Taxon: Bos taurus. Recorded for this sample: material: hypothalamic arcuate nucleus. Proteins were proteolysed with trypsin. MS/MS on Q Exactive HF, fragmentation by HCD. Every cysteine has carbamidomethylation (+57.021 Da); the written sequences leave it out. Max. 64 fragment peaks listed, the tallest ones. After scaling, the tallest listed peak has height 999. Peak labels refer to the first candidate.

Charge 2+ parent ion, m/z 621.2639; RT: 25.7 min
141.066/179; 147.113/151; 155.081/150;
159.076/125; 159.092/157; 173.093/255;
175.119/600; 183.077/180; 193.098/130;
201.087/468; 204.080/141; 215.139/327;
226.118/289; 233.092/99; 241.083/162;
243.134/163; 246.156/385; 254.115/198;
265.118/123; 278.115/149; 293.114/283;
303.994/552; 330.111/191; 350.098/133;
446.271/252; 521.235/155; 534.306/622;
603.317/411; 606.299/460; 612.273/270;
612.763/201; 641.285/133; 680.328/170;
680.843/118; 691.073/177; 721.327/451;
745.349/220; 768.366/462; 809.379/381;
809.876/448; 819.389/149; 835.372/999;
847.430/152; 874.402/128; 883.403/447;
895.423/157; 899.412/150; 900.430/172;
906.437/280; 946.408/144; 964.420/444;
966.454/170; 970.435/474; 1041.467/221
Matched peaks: 175.119 y1 +R, 246.156 y2 +A, 446.271 y4 +SI, 606.299 y5 +C, 721.327 y6 +D, 835.372 y7 +N, 964.420 y8 +E, 278.115 b3 +GGY, 946.408 y8-H2O, 612.763 precursor-NH3++
Sequences that fit:
  GGYENDCSIAR (prob. 0.99)
Calculated monoisotopic mass: 1240.5143 Da
Precursor mass error: -0.8 ppm
Explained intensity: 28%
Cleavages seen: 7 of 10
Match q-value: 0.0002
Apparently also in the isolation window: EAASDM[+15.9949]SPYVR, charge 2, m/z 621.28; its peaks: 201.087 b2, 534.306 y4, 768.366 y6, 883.403 y7, 970.435 y8, 1041.467 y9